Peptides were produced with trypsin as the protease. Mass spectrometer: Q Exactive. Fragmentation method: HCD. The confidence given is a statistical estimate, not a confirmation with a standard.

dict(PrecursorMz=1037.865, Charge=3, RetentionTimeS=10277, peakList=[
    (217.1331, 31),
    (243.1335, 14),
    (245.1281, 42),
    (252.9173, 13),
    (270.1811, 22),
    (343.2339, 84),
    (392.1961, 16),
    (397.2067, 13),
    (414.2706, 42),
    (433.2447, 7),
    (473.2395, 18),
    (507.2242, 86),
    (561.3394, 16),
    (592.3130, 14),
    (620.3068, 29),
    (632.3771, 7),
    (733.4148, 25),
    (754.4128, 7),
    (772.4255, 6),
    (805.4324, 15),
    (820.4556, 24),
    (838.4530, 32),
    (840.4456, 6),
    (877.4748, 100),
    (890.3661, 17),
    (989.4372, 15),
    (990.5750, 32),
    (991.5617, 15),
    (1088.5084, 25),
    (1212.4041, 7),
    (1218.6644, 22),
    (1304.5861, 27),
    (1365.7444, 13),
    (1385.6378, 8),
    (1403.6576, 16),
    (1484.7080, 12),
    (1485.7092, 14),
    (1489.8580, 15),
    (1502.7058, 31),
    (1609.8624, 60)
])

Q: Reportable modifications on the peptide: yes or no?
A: Yes. The peptide carries the following: carbamidomethylation on C10.

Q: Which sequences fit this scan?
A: {"IETAPFLDAC(+57.02)GEVVPFFDLLGSTAFAPVK": "99%"}

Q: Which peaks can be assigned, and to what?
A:
y3 343.2339
y4 414.2706
y5 561.3394
y6 632.3771
y7 733.4148
y8 820.4556
y9 877.4748
y10 990.5750
y12 1218.6644
y13 1365.7444
y15 1609.8624
y15²⁺ 805.4324
b2 243.1335
b7 772.4255
b12 1304.5861
b13 1403.6576
b14 1502.7058
b4-H2O 397.2067
b7-H2O 754.4128
b13-H2O 1385.6378
b14-H2O 1484.7080
internal PF-CO 217.1331
internal PF 245.1281
internal PFF 392.1961
internal PFLD 473.2395
internal PFFD 507.2242
internal PFFDL 620.3068
b14-H2O iso1 1485.7092

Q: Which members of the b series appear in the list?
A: b2, b7, b12, b13 and b14.